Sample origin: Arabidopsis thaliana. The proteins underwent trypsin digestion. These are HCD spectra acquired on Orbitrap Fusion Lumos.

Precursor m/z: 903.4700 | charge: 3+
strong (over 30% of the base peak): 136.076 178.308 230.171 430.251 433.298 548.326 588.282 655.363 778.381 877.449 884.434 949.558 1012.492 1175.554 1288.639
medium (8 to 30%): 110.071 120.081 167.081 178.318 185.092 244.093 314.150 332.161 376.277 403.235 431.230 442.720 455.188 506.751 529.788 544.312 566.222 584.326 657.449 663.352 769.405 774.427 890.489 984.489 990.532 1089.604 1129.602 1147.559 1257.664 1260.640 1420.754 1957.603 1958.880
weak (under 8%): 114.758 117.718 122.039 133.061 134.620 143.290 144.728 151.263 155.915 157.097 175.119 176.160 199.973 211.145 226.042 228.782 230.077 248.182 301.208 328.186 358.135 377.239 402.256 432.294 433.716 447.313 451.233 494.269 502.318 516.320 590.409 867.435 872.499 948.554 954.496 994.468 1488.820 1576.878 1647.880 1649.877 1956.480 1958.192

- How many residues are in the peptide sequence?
  21 residues.

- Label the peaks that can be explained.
  120.081 (imm(F)), 136.076 (imm(Y)), 157.097 (PS-28 internal), 167.081 (PS-18 internal), 185.092 (PS internal), 211.145 (LP internal), 230.077 (ND internal), 230.171 (tag ion), 244.093 (DQ internal), 301.208 (b1), 314.150 (PSF-18 internal), 328.186 (IVD internal), 332.161 (PSF internal), 358.135 (NDQ internal), 376.277 (y1), 402.256 (a2), 430.251 (b2), 431.230 (PSFV internal), 433.298 (y2), 455.188 (PGAND internal), 544.312 (PSFVI internal), 548.326 (y3), 584.326 (b4), 655.363 (b5), 663.352 (y4), 769.405 (b6), 778.381 (y5), 877.449 (y6), 884.434 (b7), 990.532 (y7), 1012.492 (b8), 1089.604 (y8), 1147.559 (a9), 1175.554 (b9), 1260.640 (a10), 1288.639 (b10), 1420.754 (y11)

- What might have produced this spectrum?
  (+229.16)-AEPGANDQYLPSFVIVDDN(+0.98)GK(+229.16) [firm, 99%]

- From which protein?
  Probable 2,3-bisphosphoglycerate-independent phosphoglycerate mutase 2 (PGM2, Q9M9K1), residues 250 to 270.